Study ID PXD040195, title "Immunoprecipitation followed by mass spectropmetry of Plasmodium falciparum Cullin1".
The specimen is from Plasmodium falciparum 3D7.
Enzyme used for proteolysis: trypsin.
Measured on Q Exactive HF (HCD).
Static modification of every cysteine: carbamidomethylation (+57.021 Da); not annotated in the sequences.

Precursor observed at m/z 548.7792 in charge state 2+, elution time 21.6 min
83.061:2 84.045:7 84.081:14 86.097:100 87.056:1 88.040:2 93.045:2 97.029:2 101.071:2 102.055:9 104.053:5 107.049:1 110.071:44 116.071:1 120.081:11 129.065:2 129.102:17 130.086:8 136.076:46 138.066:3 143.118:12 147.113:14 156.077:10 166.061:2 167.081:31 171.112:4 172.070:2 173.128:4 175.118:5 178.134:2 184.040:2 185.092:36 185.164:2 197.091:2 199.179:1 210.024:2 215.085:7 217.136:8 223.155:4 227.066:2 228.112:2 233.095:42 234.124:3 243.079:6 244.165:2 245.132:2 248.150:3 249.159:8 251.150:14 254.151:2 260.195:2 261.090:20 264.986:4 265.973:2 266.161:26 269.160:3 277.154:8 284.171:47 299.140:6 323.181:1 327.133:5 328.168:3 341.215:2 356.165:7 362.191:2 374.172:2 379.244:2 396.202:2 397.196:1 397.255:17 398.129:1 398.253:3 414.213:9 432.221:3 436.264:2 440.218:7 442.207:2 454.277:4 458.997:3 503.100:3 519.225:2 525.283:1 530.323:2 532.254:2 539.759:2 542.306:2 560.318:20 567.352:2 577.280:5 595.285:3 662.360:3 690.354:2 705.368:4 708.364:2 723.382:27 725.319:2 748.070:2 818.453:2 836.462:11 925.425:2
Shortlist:
1. EMIYYLHK (99%)
Modifications: none | Molecular formula: C52H77N11O13S | Precursor mass error: +1.4 ppm | Intensity explained: 71% | Backbone bonds with an ion: 6 of 7 | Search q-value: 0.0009 | Order not shown by the fragments: E1-M2
Assigned peaks:
84.045	E-H2O immonium
84.081	K-NH3 immonium
86.097	L/I immonium
102.055	a1
104.053	M immonium
110.071	H immonium
129.102	y1-H2O
130.086	y1-NH3
136.076	Y immonium
147.113	y1
217.136	internal MI-CO
223.155	internal LH-CO
233.095	a2
243.079	b2-H2O
245.132	internal MI
249.159	internal IY-CO
251.150	internal LH
261.090	b2
266.161	y2-H2O
277.154	internal IY
284.171	y2
299.140	internal YY-CO
327.133	internal YY
356.165	b3-H2O
362.191	y5++
374.172	b3
379.244	y3-H2O
397.255	y3
414.213	internal YLH
440.218	internal IYY
519.225	b4-H2O
542.306	y4-H2O
560.318	y4
577.280	internal YYLH
723.382	y5
836.462	y6